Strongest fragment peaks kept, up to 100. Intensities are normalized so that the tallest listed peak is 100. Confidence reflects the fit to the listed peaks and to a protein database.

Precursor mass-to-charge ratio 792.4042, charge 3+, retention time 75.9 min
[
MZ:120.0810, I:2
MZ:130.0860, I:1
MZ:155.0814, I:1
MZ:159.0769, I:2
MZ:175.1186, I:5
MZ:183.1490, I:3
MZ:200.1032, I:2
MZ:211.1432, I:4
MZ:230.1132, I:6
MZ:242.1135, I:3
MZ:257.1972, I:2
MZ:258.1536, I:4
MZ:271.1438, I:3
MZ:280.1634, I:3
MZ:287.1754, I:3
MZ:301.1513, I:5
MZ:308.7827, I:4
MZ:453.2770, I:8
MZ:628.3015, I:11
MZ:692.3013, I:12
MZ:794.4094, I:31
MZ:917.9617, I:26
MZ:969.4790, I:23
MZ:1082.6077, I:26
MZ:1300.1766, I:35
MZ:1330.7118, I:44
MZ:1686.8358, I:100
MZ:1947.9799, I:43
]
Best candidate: SAAAQLFPGSDIEVFPADLRDR [probable, 90%]
Molecular formula: C105H163N29O34 | Calculated mass: 2374.1917 Da | Bond coverage: 6 of 21 | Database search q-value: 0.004 | From protein: NAD(P)-binding domain-containing protein (CHLRE_03g181250v5, A0A2K3DXT0) | Taxon: Chlamydomonas reinhardtii
Peaks accounted for:
175.12 y1 +R
1330.71 y11
1686.84 y15
159.08 b2 +SA
230.11 b3 +A
301.15 b4 +A
242.11 internal PGS
120.08 immonium F

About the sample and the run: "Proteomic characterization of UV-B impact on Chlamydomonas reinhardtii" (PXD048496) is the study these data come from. The material is from Chlamydomonas reinhardtii. Recorded for this sample: material: cells, membrane-enriched pellet; treatment: control (UV-B blocked); time: 16 h; medium: High Salt Medium. Proteins were proteolysed with trypsin. Instrument for these spectra: Q Exactive HF.